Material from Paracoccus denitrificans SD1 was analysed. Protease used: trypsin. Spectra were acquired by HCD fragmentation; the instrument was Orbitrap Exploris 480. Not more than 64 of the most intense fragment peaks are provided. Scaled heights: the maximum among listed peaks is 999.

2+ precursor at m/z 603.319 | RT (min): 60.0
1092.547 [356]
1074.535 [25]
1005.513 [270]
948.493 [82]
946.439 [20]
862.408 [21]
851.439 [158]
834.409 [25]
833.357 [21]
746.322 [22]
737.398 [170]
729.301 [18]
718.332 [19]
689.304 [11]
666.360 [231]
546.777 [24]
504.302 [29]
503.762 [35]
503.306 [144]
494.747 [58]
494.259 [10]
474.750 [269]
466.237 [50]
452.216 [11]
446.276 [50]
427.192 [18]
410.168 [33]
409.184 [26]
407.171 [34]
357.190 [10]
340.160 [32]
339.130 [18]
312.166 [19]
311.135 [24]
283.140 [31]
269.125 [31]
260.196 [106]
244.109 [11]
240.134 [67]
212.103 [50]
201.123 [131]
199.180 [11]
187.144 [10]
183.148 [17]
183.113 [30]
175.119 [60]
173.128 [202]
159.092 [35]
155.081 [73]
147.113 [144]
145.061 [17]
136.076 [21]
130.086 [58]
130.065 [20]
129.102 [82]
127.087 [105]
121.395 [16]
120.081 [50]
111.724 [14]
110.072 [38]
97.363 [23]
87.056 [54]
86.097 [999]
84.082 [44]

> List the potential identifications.
ISGPNAYGWLK
Estimated confidence: confident

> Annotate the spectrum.
mz,ion
84.082,Imm-K-17
86.097,Imm-L/I
87.056,Imm-N
127.087,int. GP-28
129.102,y1-18
130.086,y1-17
136.076,Imm-Y
145.061,int. SG
147.113,y1
155.081,int. GP
159.092,Imm-W
173.128,a2
183.113,b2-18
201.123,b2
212.103,int. PN
240.134,b3-18
244.109,int. GW
260.196,y2
269.125,int. GPN
283.140,int. PNA
340.160,int. GPNA
357.190,int. GWL
407.171,int. YGW
446.276,y3
452.216,b5-17
466.237,y8-17(2+)
474.750,y8(2+)
494.747,y9-17(2+)
546.777,y10(2+)
666.360,y5
689.304,int. PNAYGW
737.398,y6
834.409,y7-17
851.439,y7
946.439,b9
948.493,y8
1005.513,y9
1074.535,y10-18
1092.547,y10

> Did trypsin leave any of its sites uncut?
Count: 0.